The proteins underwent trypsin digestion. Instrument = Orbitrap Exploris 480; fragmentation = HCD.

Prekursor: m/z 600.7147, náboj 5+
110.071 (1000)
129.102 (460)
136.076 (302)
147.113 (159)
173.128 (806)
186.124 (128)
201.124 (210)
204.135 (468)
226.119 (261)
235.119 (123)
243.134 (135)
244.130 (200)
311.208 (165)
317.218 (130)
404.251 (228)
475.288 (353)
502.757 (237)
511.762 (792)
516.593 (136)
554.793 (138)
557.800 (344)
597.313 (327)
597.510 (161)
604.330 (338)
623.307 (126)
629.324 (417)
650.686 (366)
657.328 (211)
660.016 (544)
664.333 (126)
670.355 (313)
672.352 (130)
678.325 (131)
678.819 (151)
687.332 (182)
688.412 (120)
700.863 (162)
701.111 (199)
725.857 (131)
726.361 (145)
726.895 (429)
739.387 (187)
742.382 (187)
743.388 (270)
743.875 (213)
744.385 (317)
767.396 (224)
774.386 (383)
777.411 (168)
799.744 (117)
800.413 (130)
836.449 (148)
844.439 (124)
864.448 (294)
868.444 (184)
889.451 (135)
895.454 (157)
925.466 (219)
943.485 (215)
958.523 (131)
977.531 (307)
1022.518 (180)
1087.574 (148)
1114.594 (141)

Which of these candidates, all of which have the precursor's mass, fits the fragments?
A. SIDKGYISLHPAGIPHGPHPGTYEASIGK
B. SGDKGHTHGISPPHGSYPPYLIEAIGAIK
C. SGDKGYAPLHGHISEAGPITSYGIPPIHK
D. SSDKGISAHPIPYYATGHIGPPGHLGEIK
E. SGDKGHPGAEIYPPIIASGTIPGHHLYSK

A fits best.

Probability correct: 99%
Peak identities:
110.071,imm. H
173.128,a2
511.762,y10 2+
660.016,b19 3+
204.135,y2
129.102,y1-H2O
726.895,b14 2+
629.324,y19 3+
774.386,y15 2+
475.288,y5
557.800,b10 2+
604.330,y6
597.313,prec-NH3 5+
670.355,b13 2+
977.531,b9
136.076,imm. Y
864.448,b8
226.119,internal PAG
502.757,y10-H2O 2+
404.251,y4
767.396,y7
925.466,y9
943.485,y19 2+
657.328,y13 2+
201.124,b2
244.130,internal DK
868.444,y8
1022.518,y10
777.411,b7
597.510,prec-NH3 5+ M+1
147.113,y1
836.449,a8
726.361,y14 2+ M+1
1114.594,b10
516.593,y15 3+
725.857,y14 2+
317.218,y3
186.124,y2-H2O
623.307,internal PHGPHP
664.333,b6
235.119,internal HP